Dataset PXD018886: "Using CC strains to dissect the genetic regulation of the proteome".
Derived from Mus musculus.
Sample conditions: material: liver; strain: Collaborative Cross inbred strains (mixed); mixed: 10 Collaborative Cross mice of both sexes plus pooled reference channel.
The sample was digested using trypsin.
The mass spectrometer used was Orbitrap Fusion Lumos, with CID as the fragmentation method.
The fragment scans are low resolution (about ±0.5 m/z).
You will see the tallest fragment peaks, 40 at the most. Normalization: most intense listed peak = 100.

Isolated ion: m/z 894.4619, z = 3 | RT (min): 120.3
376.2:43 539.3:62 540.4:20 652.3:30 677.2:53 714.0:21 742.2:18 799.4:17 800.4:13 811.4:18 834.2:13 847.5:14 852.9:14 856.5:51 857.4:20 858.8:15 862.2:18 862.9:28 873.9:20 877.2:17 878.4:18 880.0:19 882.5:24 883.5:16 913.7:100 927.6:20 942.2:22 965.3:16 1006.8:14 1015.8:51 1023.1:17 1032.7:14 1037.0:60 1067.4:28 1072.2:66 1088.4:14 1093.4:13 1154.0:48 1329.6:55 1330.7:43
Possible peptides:
#1 [TMT6plex]-SLAFYATC[Carbamidomethyl]DAPVDNAGFLYK[TMT6plex]	good
Chemical formula: C118[13C]8H187N25[15N]2O35S | Calculated monoisotopic mass: 2680.3613 Da | Error: +1.0 ppm | Cleavages seen: 10 of 19 | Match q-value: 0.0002 | Taxon: Mus musculus | Precursor neutral mass: 2680.364 Da
Fragment annotation:
b15 2+: 913.7
b18 2+: 1072.2
y2: 539.3
b10: 1329.6
y10 2+: 677.2
y5: 856.5
b17 2+: 1015.8
b19 2+: 1154.0
y1: 376.2
b10 isotope: 1330.7
y3: 652.3
b6: 882.5
b16 2+: 942.2
b11 2+: 714.0
y6: 927.6
y5 isotope: 857.4
y2 isotope: 540.4
b5: 811.4
y4: 799.4
b6 isotope: 883.5